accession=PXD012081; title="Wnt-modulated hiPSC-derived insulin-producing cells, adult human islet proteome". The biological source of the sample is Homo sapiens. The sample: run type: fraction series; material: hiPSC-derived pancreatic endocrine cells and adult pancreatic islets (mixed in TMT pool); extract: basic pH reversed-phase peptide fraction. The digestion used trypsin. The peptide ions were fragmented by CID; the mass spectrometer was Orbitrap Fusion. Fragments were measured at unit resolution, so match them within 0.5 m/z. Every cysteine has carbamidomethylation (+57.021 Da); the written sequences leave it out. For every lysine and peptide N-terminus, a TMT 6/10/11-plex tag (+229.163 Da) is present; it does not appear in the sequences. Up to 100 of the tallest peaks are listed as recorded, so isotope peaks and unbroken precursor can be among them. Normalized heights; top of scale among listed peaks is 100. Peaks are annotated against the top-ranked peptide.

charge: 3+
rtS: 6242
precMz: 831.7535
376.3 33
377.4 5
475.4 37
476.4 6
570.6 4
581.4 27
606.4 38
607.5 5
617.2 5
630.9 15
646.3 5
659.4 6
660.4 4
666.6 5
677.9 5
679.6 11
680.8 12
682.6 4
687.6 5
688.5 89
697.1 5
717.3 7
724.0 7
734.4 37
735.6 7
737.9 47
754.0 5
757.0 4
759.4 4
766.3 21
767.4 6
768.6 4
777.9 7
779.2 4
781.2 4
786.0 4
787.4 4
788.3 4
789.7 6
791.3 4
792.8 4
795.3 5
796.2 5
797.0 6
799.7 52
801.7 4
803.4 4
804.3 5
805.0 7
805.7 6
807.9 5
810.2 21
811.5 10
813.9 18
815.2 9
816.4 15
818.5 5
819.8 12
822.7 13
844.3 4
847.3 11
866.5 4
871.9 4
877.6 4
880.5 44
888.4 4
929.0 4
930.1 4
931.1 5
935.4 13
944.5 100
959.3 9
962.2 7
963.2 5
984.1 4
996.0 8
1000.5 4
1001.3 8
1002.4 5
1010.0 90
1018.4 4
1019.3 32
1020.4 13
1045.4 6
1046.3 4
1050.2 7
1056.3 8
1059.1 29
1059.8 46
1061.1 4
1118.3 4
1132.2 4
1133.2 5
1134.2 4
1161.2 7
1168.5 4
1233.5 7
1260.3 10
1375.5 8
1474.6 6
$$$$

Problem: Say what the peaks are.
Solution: 376.3 = y1+, 377.4 = y1+ M+1, 475.4 = y2+, 476.4 = y2+ M+1, 581.4 = b8++, 606.4 = y3+, 607.5 = y3+ M+1, 630.9 = b9++, 679.6 = b10-H2O++ or b10-NH3++, 688.5 = b10++, 734.4 = y4+, 737.9 = b11++, 766.3 = b12++, 815.2 = b13-H2O++ or b13-NH3++, 816.4 = a5+ or y13-H2O++, 844.3 = b5+, 847.3 = y5+, 880.5 = b14++, 935.4 = b15-H2O++, 944.5 = b15++, 959.3 = b6+, 1010.0 = b16++, 1019.3 = y7+, 1059.8 = b17++, 1260.3 = b9+, 1375.5 = b10+, 1474.6 = b11+

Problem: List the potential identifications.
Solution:
1. HSNEFDSDVDVGDLQMVK [confident]